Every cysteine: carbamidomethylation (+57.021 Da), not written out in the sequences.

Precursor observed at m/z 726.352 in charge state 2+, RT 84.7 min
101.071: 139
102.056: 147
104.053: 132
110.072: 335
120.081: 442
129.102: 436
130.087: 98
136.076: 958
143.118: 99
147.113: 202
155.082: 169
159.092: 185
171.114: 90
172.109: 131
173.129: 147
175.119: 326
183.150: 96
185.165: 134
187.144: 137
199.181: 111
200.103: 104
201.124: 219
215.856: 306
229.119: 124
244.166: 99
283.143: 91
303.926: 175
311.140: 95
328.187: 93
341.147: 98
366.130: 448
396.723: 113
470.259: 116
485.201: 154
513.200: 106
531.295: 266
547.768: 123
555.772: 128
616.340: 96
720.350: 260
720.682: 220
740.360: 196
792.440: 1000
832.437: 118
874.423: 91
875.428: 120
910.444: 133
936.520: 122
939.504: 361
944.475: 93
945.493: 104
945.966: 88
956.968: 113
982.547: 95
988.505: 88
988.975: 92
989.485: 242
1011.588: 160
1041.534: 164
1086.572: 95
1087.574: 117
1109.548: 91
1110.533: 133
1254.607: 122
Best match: SDYFFPFSTGKR
Estimated probability: 90%
PTMs: none | Matched intensity: 38% | Cleavages seen: 4 of 11 | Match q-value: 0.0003 | Residues the ladder does not order: S1-Y3, P6-K11
Fragment annotation: 120.081 immonium F | 136.076 immonium Y | 175.119 y1 | 366.130 b3 | 396.723 y7^2 | 470.259 y8^2 | 485.201 a4 | 513.200 b4 | 531.295 y5-17 | 792.440 y7 | 939.504 y8 | 1086.572 y9 | 1087.574 y9 M+1

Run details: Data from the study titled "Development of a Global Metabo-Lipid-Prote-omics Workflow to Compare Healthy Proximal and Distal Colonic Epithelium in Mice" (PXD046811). Taxonomy: Mus musculus. The sample: genotype: wild type; health: healthy. The digestion used trypsin. How were the spectra acquired? On Q Exactive HF-X, using HCD.